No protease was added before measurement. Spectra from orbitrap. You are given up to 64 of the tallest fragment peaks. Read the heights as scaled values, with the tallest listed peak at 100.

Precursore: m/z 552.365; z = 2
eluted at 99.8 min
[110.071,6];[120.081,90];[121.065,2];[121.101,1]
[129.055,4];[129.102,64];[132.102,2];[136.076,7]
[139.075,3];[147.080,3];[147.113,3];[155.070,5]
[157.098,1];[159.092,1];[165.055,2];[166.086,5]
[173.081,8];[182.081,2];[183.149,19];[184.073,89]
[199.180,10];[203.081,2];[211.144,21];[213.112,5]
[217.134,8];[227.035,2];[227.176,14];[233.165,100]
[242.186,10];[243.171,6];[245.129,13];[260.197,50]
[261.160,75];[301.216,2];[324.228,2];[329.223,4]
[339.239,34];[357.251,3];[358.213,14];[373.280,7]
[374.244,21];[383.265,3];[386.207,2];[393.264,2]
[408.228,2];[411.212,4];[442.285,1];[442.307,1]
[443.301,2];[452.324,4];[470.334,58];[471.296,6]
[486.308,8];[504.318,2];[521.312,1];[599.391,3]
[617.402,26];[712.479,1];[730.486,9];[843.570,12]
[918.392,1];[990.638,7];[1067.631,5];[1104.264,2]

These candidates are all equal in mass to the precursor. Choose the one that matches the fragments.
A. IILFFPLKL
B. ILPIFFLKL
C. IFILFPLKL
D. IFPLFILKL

It is C, IFILFPLKL. The matched b and y ions number 7 for A, 6 for B, 10 for C and 8 for D.

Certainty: 99%
Marked peaks:
m/z 120.081: imm F
m/z 132.102: y1
m/z 183.149: internal PL-28
m/z 199.180: internal IL-28
m/z 211.144: internal PL
m/z 217.134: internal FP-28
m/z 227.176: internal IL
m/z 233.165: a2
m/z 242.186: y2-18
m/z 243.171: y2-17
m/z 245.129: internal FP
m/z 260.197: y2
m/z 261.160: b2
m/z 339.239: internal PLK
m/z 358.213: internal LFP
m/z 373.280: y3
m/z 374.244: b3
m/z 452.324: y4-18
m/z 470.334: y4
m/z 471.296: internal ILFP
m/z 486.308: internal FPLK
m/z 521.312: internal FILF
m/z 617.402: y5
m/z 730.486: y6
m/z 843.570: y7
m/z 990.638: y8